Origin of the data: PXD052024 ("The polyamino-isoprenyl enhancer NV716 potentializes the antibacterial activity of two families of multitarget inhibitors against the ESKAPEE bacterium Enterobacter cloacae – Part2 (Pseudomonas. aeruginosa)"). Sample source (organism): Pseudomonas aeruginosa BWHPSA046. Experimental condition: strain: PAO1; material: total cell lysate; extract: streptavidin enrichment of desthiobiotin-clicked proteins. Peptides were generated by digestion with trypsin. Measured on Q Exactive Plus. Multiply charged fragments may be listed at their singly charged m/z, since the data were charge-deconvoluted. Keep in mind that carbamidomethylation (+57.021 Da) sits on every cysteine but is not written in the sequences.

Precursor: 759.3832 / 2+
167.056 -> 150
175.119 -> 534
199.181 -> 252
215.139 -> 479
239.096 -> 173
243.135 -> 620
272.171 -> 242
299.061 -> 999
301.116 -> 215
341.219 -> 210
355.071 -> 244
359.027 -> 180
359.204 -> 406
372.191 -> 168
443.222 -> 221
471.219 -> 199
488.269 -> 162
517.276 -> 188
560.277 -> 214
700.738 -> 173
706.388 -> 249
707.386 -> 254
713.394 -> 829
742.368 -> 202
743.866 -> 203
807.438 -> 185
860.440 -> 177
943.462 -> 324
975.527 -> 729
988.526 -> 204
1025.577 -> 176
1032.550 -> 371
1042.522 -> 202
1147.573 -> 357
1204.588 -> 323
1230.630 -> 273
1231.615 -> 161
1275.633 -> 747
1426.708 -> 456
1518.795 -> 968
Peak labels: 175.119 = y1 +R, 272.171 = y2 +P, 359.204 = y3 +S, 706.388 = y6 +TFV, 807.438 = y7 +T, 975.527 = y9 +PA, 488.269 = y9^2, 1032.550 = y10 +G, 1147.573 = y11 +N[Deamidated], 1204.588 = y12 +G, 1275.633 = y13 +A, 243.135 = b2 +IE, 215.139 = a2, 301.116 = AGN[Deamidated]G internal
Leading candidate: IEAGN[Deamidated]GPATTFVSPR
Certainty: 99%
Modifications: deamidation on N5 | Error: -0.2 ppm | Backbone bonds with an ion: 10 of 14 | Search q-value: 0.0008 | Precursor neutral mass: 1516.752 Da | Residues the ladder does not order: I1-E2, P7-A8, T10-V12